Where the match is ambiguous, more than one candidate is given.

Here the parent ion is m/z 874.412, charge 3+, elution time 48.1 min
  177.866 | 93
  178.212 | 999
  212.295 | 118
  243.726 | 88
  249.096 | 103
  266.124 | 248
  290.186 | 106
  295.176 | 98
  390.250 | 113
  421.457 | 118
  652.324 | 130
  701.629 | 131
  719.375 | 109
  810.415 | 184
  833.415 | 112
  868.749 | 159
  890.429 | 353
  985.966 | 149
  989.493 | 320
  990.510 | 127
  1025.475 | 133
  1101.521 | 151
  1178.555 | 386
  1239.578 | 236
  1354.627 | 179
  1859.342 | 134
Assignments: 390.25 y3 +SKR | 295.18 y5^2 +AQ | 833.42 y7 +DE | 890.43 y8 +G | 989.49 y9 +V | 1239.58 y11 +SY | 1354.63 y12 +D | 1178.56 y21^2 | 266.12 b2 +HQ | 652.32 b6 | 1025.48 b10 | 249.10 b2-NH3 | 868.75 precursor-NH3^3
Call: HQGVMVGMGQK[GG]DSYVGDEAQSKR, 0.90
PTMs: a diglycine remnant of ubiquitin on K11
Chemical formula: C107H173N35O38S2
Bond coverage: 10 of 22

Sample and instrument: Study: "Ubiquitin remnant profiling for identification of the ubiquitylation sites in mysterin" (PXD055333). The material is from Homo sapiens. Conditions of this sample: strain: HEK293T; material: cells; genotype: mysterin RING finger and ATPase mutant (H4014N/K2426A/K2775A) overexpression; extract: K-ε-GG ubiquitin remnant peptide enrichment. Digest: trypsin. Spectra were acquired by HCD fragmentation; the instrument was Orbitrap Fusion Lumos.